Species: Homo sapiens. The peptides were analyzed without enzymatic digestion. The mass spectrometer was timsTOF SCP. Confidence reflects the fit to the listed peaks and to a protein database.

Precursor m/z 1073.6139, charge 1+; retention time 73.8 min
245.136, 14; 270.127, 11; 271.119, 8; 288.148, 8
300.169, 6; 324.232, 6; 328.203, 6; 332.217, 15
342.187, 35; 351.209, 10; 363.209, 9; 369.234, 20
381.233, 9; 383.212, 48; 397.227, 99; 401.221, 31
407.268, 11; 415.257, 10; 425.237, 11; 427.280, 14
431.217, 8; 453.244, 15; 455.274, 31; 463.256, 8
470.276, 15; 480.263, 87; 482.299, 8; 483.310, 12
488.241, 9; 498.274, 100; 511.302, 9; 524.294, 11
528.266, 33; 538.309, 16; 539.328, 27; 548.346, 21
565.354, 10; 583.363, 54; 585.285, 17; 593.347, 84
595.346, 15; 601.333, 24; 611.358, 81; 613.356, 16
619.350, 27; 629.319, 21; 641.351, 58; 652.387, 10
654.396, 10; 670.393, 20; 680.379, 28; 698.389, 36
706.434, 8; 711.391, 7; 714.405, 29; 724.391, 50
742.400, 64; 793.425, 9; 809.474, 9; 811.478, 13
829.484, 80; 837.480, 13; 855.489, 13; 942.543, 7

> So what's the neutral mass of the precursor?
1072.607 Da, which is the difference m/z − 1.00728 multiplied by 1.

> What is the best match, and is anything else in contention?
MLPLWTLSL 0.99

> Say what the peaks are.
332.217 y3 +LSL; 619.350 y5 +WT; 829.484 y7 +PL; 245.136 b2 +ML; 342.187 b3 +P; 455.274 b4 +L; 641.351 b5 +W; 742.400 b6 +T; 855.489 b7 +L; 415.257 y4-H2O; 601.333 y5-H2O; 811.478 y7-H2O; 724.391 b6-H2O; 837.480 b7-H2O; 427.280 a4; 613.356 a5; 714.405 a6; 324.232 int. LPL; 383.212 int. LWT-H2O; 397.227 int. PLW; 401.221 int. LWT; 498.274 int. PLWT; 611.358 int. PLWTL; 698.389 int. PLWTLS

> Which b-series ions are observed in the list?
b2, b3, b4, b5, b6 and b7.

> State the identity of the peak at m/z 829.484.
Ion: y7. m/z: 829.484. Corresponds to the last 7 residues (PLWTLSL), charge 1+.

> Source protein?
Pancreatic triacylglycerol lipase (PNLIP, P16233), residues 1 to 9.